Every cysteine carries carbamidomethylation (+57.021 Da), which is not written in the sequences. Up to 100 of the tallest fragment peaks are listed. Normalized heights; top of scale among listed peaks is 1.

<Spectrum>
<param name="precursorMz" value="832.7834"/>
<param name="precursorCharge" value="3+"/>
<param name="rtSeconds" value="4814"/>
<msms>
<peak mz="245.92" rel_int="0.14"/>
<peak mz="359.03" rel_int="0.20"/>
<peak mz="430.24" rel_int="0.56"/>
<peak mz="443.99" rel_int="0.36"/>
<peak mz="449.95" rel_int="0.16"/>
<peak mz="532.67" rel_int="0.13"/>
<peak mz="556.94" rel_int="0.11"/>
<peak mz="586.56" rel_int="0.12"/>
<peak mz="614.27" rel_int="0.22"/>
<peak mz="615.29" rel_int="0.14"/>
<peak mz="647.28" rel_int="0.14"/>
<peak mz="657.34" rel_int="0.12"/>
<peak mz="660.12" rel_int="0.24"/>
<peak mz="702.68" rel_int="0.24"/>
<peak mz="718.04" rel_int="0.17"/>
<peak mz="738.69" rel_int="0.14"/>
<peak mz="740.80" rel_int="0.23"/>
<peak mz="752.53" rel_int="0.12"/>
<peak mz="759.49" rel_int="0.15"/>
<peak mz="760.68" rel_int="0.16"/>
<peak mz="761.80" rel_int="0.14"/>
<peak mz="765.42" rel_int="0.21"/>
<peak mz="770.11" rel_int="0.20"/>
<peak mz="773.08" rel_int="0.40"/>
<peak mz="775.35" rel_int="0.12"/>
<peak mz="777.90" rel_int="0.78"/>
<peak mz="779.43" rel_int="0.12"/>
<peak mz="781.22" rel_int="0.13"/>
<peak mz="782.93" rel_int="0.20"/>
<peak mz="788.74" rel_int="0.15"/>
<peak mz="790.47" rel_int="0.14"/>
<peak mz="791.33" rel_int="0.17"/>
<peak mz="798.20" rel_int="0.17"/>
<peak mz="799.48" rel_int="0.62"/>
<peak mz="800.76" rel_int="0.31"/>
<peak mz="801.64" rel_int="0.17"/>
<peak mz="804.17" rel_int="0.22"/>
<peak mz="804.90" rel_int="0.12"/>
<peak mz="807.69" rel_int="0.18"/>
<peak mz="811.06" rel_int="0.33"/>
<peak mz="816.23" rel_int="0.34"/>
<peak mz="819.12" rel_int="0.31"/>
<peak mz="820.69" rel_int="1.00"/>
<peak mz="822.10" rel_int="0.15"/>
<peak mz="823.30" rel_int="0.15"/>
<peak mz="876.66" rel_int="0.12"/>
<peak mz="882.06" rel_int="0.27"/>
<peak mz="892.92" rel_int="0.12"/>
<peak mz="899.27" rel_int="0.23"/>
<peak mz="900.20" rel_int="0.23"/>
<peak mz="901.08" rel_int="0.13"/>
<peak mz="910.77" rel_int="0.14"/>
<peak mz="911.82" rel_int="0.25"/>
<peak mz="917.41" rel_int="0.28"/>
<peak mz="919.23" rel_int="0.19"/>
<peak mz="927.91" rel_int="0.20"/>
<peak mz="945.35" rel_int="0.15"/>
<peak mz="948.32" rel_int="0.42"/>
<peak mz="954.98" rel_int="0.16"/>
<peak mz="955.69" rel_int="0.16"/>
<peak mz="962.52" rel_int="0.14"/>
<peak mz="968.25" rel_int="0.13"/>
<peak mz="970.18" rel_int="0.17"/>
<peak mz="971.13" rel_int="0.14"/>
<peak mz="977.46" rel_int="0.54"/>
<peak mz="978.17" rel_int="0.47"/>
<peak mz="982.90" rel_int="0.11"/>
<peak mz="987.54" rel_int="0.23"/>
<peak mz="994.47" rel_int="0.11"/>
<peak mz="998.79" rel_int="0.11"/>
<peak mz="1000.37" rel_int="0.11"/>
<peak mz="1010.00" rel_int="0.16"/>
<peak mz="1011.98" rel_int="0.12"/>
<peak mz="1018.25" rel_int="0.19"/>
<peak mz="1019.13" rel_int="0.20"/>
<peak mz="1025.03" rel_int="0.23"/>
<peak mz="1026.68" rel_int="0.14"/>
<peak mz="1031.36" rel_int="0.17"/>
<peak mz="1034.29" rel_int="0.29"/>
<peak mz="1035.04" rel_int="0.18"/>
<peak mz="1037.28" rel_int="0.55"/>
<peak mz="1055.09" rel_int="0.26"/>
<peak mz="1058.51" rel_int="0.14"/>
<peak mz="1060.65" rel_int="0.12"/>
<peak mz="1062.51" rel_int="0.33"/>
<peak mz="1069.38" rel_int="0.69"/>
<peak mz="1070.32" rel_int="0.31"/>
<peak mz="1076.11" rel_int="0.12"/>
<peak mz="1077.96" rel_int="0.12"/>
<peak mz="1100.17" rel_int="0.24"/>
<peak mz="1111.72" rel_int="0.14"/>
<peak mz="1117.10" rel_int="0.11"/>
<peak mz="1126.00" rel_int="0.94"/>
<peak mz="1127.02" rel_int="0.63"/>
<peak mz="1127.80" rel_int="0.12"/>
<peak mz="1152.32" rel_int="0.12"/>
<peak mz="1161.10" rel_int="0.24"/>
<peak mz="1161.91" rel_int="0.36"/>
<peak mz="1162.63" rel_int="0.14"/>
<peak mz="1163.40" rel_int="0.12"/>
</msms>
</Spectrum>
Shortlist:
1. VATSSVDPAAPLSEQTISQALALAR, 90%
Calculated monoisotopic mass: 2495.3231 Da; Precursor error: +2.1 ppm; Explained intensity: 22%; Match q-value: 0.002; Observed mass: 2495.328 Da; Residues the ladder does not order: V1-D7, P8-A10, P11-T16, I17-Q19, A22-L23
Matched peaks: {"430.24": "y4", "614.27": "y6", "799.48": "y15^2+", "919.23": "y18^2+", "777.90": "b16^2+", "977.46": "b20^2+", "1034.29": "b21^2+", "1126.00": "b23^2+", "1161.91": "b24^2+", "1069.38": "y21^2+ or b22^2+"}

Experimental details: Protease for the digest: trypsin. Ions fragmented via CID. Fragment tolerance: 0.5 m/z.